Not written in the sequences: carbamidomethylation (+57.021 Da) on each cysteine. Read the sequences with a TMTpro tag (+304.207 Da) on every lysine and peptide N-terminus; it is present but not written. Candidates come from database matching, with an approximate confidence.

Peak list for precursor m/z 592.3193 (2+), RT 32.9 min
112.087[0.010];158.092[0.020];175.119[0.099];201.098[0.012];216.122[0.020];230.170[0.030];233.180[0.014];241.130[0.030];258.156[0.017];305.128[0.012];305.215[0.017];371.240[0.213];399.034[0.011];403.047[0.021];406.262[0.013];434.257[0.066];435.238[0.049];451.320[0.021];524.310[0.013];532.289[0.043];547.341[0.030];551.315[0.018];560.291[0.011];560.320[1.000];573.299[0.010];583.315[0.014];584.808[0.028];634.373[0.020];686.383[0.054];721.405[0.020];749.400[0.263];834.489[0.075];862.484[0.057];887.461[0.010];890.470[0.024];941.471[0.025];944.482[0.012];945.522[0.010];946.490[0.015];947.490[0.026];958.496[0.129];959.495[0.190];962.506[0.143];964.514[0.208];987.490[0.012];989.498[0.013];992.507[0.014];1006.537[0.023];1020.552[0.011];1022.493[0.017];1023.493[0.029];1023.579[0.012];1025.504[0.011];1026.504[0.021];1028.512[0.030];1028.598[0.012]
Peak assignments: 175.119 (y1 +R), 435.238 (y3 +IM(ox)), 434.257 (b1 +E), 547.341 (b2 +L), 634.373 (b3 +S), 749.400 (b4 +D), 862.484 (b5 +I), 158.092 (y1-NH3), 258.156 (y2-CH4SO), 305.128 (y2-NH3), 371.240 (y3-CH4SO), 573.299 (y5-CH4SO), 686.383 (y6-CH4SO), 945.522 (b6-CH4SO), 406.262 (a1), 721.405 (a4), 834.489 (a5), 560.320 (parent-CH4SO^2), 583.315 (parent-H2O^2), 112.087 (imm R-NH3), 305.215 (tag ion)
Candidate sequences:
  ELSDIM(ox)R: 99%
Monoisotopic mass: 1182.6239 Da
Share of listed intensity explained: 62%
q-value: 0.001
Source protein: Dedicator of cytokinesis protein 9 (Dock9, Q8BIK4)

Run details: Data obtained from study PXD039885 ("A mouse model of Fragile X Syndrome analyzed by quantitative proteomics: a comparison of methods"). The sample derives from Mus musculus. Recorded for this sample: material: cerebellum; tmt mix: wild type and Fmr1 knockout. The digestion used trypsin. Fragmentation by HCD; spectra measured on Orbitrap Eclipse.